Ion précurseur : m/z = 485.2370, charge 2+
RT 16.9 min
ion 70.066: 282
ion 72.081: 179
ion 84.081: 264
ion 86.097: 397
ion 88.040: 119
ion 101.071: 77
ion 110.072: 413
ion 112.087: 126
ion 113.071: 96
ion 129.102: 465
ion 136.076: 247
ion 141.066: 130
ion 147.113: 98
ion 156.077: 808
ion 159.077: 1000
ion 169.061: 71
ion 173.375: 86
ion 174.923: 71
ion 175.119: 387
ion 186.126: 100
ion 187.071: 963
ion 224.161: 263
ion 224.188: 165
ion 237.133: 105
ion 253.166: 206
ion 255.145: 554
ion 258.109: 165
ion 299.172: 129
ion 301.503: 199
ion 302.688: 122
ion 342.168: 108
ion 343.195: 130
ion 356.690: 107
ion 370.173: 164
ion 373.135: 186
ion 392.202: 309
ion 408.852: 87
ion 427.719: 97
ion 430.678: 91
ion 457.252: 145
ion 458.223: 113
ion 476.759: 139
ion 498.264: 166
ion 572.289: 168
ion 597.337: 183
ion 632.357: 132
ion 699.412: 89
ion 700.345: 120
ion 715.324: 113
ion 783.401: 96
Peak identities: 156.077 y1, 255.145 y2, 370.173 y3, 498.264 y4, 597.337 y5, 299.172 y5++, 356.690 y6++, 783.401 y7, 392.202 y7++, 427.719 y8++, 187.071 b2, 258.109 b3, 373.135 b4, 715.324 b7, 237.133 y2-H2O, 169.061 b2-H2O, 88.040 a1, 159.077 a2, 343.195 int(DVK), 458.223 int(DVKD), 72.081 imm(V), 84.081 imm(K-NH3), 110.072 imm(H)
Putative IDs:
#1 DAADVKDVH: 0.99
Modified residues: none
Theoretical neutral mass: 968.4563 Da
Mass error: +3.2 ppm
Matched intensity: 58%
Bond coverage: 8 of 8
From protein: Pyruvate kinase (pyk, A0ABY6IF33)
Residues: 194-202
Protein's organism: Streptomyces peucetius
Peptide ends: one end was not made by the enzyme
Residues whose order the peaks leave open: none

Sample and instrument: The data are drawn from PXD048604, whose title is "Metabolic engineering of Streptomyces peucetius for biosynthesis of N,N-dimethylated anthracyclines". The sample was obtained from Streptomyces peucetius subsp. caesius. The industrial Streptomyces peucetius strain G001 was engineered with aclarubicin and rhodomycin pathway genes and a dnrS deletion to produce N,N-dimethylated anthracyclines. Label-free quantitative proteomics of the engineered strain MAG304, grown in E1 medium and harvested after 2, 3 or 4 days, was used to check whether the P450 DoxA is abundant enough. Enzyme used for proteolysis: trypsin. Run on Q Exactive HF, fragmented with HCD.